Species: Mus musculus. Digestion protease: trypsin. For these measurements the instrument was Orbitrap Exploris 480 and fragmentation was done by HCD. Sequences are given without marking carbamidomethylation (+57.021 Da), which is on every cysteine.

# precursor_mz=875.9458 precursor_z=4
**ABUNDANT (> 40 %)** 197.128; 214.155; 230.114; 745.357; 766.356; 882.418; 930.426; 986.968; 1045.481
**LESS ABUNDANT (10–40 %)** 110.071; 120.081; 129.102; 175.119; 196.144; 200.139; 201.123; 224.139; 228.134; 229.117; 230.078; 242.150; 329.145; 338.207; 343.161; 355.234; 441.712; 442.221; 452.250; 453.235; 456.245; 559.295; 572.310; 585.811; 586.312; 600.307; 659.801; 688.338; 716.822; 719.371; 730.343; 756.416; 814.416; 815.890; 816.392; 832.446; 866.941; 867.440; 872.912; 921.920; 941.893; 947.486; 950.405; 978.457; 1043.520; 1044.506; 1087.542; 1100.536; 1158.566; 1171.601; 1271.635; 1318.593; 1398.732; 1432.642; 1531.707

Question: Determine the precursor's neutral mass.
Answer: The expression (m/z − 1.00728) × 4 evaluates to 3499.754 Da.

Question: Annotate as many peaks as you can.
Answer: 110.071 Imm-H | 120.081 Imm-F | 175.119 y1 | 200.139 internal IN-28 | 201.123 internal LD-28 | 214.155 a2 | 224.139 b2-18 | 228.134 internal IN | 229.117 internal LD | 230.078 internal DN | 242.150 b2 | 329.145 internal DNV | 338.207 b3-17 | 343.161 internal DIN | 355.234 b3 | 441.712 y8^2 | 452.250 b4-18 | 453.235 b4-17 | 456.245 internal LDIN | 559.295 y5 | 585.811 b10-18^2 | 586.312 b10-18^2 M+1 | 600.307 b5-17 | 659.801 y11^2 | 688.338 y6 | 716.822 y12^2 | 745.357 y7 | 756.416 b13-17^2 | 766.356 y13^2 | 814.416 b7-18 | 815.890 y14^2 | 816.392 y14^2 M+1 | 872.912 y15^2 | 882.418 y8 | 921.920 y16-17^2 | 930.426 y16^2 | 978.457 y17-17^2 | 986.968 y17^2 | 1043.520 y18^2 | 1045.481 y9 | 1100.536 y19^2 | 1158.566 y10 | 1171.601 b10-17 | 1318.593 y11 | 1398.732 b12-17 | 1432.642 y12 | 1531.707 y13

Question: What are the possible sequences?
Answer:
#1 QLLDFSQKLDINLLDNVVNCLYHGEGAQQR, secure, 99%

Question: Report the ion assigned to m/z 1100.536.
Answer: Assignment for m/z 1100.536: y19^2, i.e. the last 19 residues (NLLDNVVNCLYHGEGAQQR), charge 2+.